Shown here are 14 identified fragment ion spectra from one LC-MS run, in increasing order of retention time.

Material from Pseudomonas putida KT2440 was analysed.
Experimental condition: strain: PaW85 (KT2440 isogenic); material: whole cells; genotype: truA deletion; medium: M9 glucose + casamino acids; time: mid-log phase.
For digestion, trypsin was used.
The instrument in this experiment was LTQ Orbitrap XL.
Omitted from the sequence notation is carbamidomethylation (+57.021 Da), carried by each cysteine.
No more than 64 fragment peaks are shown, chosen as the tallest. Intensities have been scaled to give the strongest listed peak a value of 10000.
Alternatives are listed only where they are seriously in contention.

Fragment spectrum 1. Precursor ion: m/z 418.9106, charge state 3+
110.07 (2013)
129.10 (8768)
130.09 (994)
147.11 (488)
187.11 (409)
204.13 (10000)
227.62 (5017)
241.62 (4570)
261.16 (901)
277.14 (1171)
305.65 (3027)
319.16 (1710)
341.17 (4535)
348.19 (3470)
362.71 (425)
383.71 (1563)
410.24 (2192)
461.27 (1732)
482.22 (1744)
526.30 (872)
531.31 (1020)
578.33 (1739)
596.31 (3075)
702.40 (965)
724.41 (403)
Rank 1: VGRAPDKLVDGK
Confidence: 99%
Molecular formula: C54H95N17O17; Calculated mass: 1253.7092 Da; Precursor mass error: +0.6 ppm; Intensity explained: 51%; Precursor neutral mass: 1253.710 Da
Peak assignments: a_2+ = 129.10, y_1-NH3+ = 130.09, y_1+ = 147.11, y_2-NH3+ = 187.11, y_2+ = 204.13, y_3+ = 319.16, b_7++ = 362.71, b_8-H2O++ = 410.24, b_10++ = 526.30, y_5+ = 531.31, y_11++ = 578.33, b_6+ = 596.31, b_7+ = 724.41
Apparently also in the isolation window: RMGHAGAIISGGK, charge 3, m/z 418.90; its peaks: y_3+ = 261.16, y_4+ = 348.19, y_5+ = 461.27, b_4+ = 482.22

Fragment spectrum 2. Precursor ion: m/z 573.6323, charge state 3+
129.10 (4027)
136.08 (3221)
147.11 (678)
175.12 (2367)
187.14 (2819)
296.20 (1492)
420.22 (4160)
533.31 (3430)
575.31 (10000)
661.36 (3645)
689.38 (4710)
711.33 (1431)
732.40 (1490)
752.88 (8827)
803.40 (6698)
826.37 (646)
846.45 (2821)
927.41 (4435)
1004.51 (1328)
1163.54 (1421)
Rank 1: LTGGKVHVTDYTNASR
Confidence: 90%
Molecular formula: C73H119N23O25; Calculated mass: 1717.8747 Da; Precursor mass error: +0.2 ppm; Intensity explained: 46%; Taxon: Pseudomonas putida; Precursor neutral mass: 1717.875 Da
Peak assignments: immonium Y = 136.08, y_1+ = 175.12, a_2+ = 187.14, y_6+ = 711.33, y_14++ = 752.88, y_15++ = 803.40, y_7+ = 826.37, y_8+ = 927.41, y_10+ = 1163.54

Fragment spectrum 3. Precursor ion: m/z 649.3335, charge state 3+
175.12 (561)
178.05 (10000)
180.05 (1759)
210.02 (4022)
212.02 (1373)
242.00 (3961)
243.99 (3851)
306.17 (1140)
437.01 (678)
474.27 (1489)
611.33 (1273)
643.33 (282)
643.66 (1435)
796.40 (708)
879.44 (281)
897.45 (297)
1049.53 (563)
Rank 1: FYDRPLSVATGQHAVER
Confidence: 90%
Molecular formula: C86H132N26O26; Calculated mass: 1944.9806 Da; Precursor mass error: -1.0 ppm; Intensity explained: 24%; Taxon: Pseudomonas putida; Precursor neutral mass: 1944.979 Da
Peak assignments: y_1+ = 175.12, y_5++ = 306.17, y_4+ = 474.27, y_5+ = 611.33, precursor-H2O+++ = 643.33, precursor-NH3+++ = 643.66, y_7+ = 796.40, b_7+ = 879.44, y_8+ = 897.45, b_9+ = 1049.53

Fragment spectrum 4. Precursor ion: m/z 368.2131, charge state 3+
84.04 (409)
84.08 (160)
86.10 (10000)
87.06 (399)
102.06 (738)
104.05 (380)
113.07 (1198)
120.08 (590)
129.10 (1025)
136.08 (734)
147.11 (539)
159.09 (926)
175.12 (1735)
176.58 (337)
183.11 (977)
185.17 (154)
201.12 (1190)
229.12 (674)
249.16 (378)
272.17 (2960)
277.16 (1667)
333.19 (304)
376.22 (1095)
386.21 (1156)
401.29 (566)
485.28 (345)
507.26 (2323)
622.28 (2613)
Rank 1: IYVIEVNPR
Confidence: 99%
Molecular formula: C51H83N13O14; Calculated mass: 1101.6182 Da; Precursor mass error: -0.7 ppm; Intensity explained: 66%; Taxon: Pseudomonas putida; Precursor neutral mass: 1101.617 Da
Peak assignments: immonium E-H2O = 84.04, immonium L/I = 86.10, immonium N = 87.06, immonium E = 102.06, immonium Y = 136.08, y_1+ = 175.12, int(EV-CO) = 201.12, int(EV) = 229.12, a_2+ = 249.16, y_2+ = 272.17, b_2+ = 277.16, b_3+ = 376.22, y_3+ = 386.21, y_4+ = 485.28

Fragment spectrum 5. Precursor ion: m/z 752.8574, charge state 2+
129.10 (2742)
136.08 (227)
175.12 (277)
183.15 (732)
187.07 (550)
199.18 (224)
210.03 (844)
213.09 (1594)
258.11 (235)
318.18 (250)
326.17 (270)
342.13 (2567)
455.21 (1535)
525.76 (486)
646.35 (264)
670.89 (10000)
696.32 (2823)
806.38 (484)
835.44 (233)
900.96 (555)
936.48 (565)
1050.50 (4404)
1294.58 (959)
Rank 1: LPDEPFCGSLAGNK
Confidence: 99%
Molecular formula: C65H101N17O22S; Calculated mass: 1503.7028 Da; Precursor mass error: -1.7 ppm; Intensity explained: 53%; Taxon: Pseudomonas putida; Precursor neutral mass: 1503.700 Da
Peak assignments: y_1-H2O+ = 129.10, a_2+ = 183.15, y_3+ = 318.18, b_3+ = 326.17, int(PDE) = 342.13, b_4+ = 455.21, y_10++ = 525.76, y_7+ = 646.35, y_13++ = 696.32, y_8+ = 806.38, y_10+ = 1050.50, y_12+ = 1294.58

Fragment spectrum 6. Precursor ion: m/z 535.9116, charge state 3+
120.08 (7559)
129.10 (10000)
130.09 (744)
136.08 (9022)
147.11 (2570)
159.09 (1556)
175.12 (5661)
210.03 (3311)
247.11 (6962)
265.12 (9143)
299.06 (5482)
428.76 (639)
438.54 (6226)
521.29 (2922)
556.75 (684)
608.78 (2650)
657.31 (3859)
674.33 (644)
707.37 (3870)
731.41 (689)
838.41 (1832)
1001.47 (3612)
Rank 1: EYPSQYMWSMKR
Confidence: 99%
Molecular formula: C72H104N18O20S2; Calculated mass: 1604.7116 Da; Precursor mass error: +0.9 ppm; Intensity explained: 57%; Taxon: Pseudomonas putida; Precursor neutral mass: 1604.713 Da
Peak assignments: immonium Y = 136.08, immonium W = 159.09, y_1+ = 175.12, a_2+ = 265.12, y_10+++ = 438.54, y_4+ = 521.29, y_8-NH3++ = 556.75, y_9++ = 608.78, y_10++ = 657.31, y_5+ = 707.37, y_6+ = 838.41, y_7+ = 1001.47

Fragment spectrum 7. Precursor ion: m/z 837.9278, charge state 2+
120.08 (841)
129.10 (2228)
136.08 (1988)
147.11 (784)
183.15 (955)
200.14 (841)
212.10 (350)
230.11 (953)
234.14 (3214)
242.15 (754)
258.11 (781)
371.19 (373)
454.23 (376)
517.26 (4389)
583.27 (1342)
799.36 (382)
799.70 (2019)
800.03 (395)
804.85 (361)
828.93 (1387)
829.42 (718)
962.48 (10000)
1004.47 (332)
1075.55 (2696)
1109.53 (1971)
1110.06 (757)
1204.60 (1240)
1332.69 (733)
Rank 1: QTLQELPMGVCSLAK
Confidence: 90%
Molecular formula: C71H123N19O23S2; Calculated mass: 1673.8481 Da; Precursor mass error: -4.2 ppm; Intensity explained: 58%; Taxon: Pseudomonas putida; Precursor neutral mass: 1673.841 Da
Peak assignments: y_1-H2O+ = 129.10, y_1+ = 147.11, y_2-H2O+ = 200.14, b_2-H2O+ = 212.10, b_2+ = 230.11, int(LQ) = 242.15, int(QE) = 258.11, int(LQE) = 371.19, b_4-NH3+ = 454.23, b_5-NH3+ = 583.27, precursor-H2O++ = 828.93, precursor-NH3++ = 829.42, y_9+ = 962.48, y_10+ = 1075.55, y_11+ = 1204.60

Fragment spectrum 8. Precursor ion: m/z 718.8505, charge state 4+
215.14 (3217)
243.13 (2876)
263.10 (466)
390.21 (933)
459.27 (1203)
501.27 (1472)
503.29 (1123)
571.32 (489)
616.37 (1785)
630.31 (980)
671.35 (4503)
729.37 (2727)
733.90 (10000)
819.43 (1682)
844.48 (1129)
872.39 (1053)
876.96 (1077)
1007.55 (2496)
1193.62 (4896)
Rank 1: DLKDSAVFDEDGNPDLTAGLKPDGIGGR
Confidence: 90%
Molecular formula: C122H194N34O46; Calculated mass: 2871.3886 Da; Precursor mass error: -5.5 ppm; Intensity explained: 60%; Taxon: Pseudomonas putida; Precursor neutral mass: 2871.373 Da
Peak assignments: int(LT) = 215.14, int(FD) = 263.10, y_5+ = 459.27, y_12++ = 571.32, b_6+ = 630.31, y_7+ = 671.35, b_7+ = 729.37, y_15++ = 733.90, y_17++ = 819.43, y_18++ = 876.96

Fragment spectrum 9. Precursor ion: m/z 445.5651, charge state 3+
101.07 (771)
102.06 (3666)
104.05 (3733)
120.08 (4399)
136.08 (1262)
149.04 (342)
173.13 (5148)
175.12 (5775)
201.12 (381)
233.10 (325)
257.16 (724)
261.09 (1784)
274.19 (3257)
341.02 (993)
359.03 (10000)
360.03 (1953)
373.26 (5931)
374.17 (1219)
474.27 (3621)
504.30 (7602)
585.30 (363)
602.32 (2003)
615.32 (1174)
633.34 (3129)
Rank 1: MELLSGAEMVVR
Confidence: 99%
Molecular formula: C56H99N15O18S2; Calculated mass: 1333.6734 Da; Precursor mass error: +0.1 ppm; Intensity explained: 66%; Taxon: Pseudomonas putida; Precursor neutral mass: 1333.673 Da
Peak assignments: immonium E = 102.06, immonium M = 104.05, int(LS-CO) = 173.13, y_1+ = 175.12, int(LS) = 201.12, a_2+ = 233.10, y_2-NH3+ = 257.16, b_2+ = 261.09, y_2+ = 274.19, y_3+ = 373.26, b_3+ = 374.17, y_4+ = 504.30, y_11++ = 602.32, y_5-H2O+ = 615.32, y_5+ = 633.34

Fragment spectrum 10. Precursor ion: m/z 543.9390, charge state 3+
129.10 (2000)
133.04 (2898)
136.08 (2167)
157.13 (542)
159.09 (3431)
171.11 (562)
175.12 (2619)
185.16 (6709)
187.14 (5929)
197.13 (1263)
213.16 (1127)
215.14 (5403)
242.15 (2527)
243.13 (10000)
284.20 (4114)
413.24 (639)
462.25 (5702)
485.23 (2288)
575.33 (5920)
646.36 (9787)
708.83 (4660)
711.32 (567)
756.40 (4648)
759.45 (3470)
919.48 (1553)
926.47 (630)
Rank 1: LQAGDPECLALWTR
Confidence: 99%
Molecular formula: C71H112N20O22S; Calculated mass: 1628.7981 Da; Precursor mass error: -1.8 ppm; Intensity explained: 45%; Taxon: Pseudomonas putida; Precursor neutral mass: 1628.795 Da
Peak assignments: immonium C(cam) = 133.04, immonium W = 159.09, y_1+ = 175.12, b_2+ = 242.15, y_3+ = 462.25, b_5+ = 485.23, y_4+ = 575.33, y_5+ = 646.36, b_7+ = 711.32, y_6+ = 759.45, y_7+ = 919.48

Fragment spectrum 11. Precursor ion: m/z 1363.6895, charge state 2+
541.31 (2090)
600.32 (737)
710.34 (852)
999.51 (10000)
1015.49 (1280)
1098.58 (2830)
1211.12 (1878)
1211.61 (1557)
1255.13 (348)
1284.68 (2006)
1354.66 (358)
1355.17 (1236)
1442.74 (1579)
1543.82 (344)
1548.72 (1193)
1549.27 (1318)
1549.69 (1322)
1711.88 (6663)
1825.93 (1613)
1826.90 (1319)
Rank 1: FASPLEQQNPATSASVVPMMVHVTGK
Confidence: 90%
Molecular formula: C119H192N32O37S2; Calculated mass: 2725.3568 Da; Precursor mass error: +2.8 ppm; Intensity explained: 85%; Taxon: Pseudomonas putida; Precursor neutral mass: 2725.364 Da
Peak assignments: y_5+ = 541.31, int(PLEQQN) = 710.34, y_9+ = 999.51, b_9+ = 1015.49, y_10+ = 1098.58, y_23++ = 1211.12, b_23++ = 1211.61, y_12+ = 1284.68, precursor-H2O++ = 1354.66, precursor-NH3++ = 1355.17, y_14+ = 1442.74, y_15+ = 1543.82, y_17+ = 1711.88, y_18+ = 1825.93

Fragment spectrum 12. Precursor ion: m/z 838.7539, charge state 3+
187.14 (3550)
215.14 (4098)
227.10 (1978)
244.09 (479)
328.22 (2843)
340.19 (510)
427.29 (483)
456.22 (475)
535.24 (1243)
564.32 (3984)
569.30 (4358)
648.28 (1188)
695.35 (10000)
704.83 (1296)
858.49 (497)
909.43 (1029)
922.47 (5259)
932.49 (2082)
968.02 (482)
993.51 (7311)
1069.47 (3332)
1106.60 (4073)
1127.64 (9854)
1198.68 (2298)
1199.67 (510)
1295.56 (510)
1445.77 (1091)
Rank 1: SRPDLPENCPELLANLPEFFR
Confidence: 90%
Molecular formula: C112H172N30O34S; Calculated mass: 2513.2373 Da; Precursor mass error: +1.0 ppm; Intensity explained: 59%; Taxon: Pseudomonas putida; Precursor neutral mass: 2513.240 Da
Peak assignments: int(PE) = 227.10, int(EN) = 244.09, int(LPE) = 340.19, b_4+ = 456.22, b_9++ = 535.24, b_5+ = 569.30, b_11++ = 648.28, y_5+ = 695.35, b_12++ = 704.83, b_8+ = 909.43, y_7+ = 922.47, y_8+ = 993.51, b_9+ = 1069.47, y_9+ = 1106.60, b_11+ = 1295.56, y_12+ = 1445.77

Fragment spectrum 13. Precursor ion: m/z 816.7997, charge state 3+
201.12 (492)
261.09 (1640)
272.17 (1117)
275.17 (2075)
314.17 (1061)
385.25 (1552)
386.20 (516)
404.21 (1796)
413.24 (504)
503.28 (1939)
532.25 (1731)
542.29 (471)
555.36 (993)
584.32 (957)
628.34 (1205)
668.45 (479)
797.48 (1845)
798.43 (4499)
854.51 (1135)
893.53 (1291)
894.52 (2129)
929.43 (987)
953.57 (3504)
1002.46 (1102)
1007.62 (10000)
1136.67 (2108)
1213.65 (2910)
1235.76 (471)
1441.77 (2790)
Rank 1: LRIATELGVMEVEPLEIAVIPR
Confidence: 90%
Molecular formula: C110H190N28O32S; Calculated mass: 2447.3822 Da; Precursor mass error: -2.0 ppm; Intensity explained: 58%; Taxon: Pseudomonas putida; Precursor neutral mass: 2447.377 Da
Peak assignments: int(ME) = 261.09, y_2+ = 272.17, int(EIA) = 314.17, y_3+ = 385.25, b_5+ = 555.36, y_6+ = 668.45, b_7+ = 797.48, b_8+ = 854.51, b_9+ = 953.57, y_9+ = 1007.62, y_10+ = 1136.67, b_11+ = 1213.65, b_13+ = 1441.77

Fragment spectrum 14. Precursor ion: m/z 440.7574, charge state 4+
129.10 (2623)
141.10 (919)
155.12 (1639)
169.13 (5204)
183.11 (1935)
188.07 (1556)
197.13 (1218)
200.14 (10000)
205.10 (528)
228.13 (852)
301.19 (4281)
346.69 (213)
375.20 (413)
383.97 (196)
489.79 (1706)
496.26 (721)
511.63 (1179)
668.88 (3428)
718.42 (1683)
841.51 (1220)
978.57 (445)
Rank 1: NIPVGSTIHGIELKPGK
Confidence: 90%
Molecular formula: C79H134N22O23; Calculated mass: 1758.9992 Da; Precursor mass error: +0.7 ppm; Intensity explained: 81%; Taxon: Pseudomonas putida; Precursor neutral mass: 1759.000 Da
Peak assignments: y_1-H2O+ = 129.10, int(PV-CO) = 169.13, int(PV) = 197.13, a_2+ = 200.14, b_2+ = 228.13, y_3+ = 301.19, y_15++++ = 383.97, y_9++ = 489.79, y_15+++ = 511.63, y_13++ = 668.88, y_14++ = 718.42, y_8+ = 841.51, y_9+ = 978.57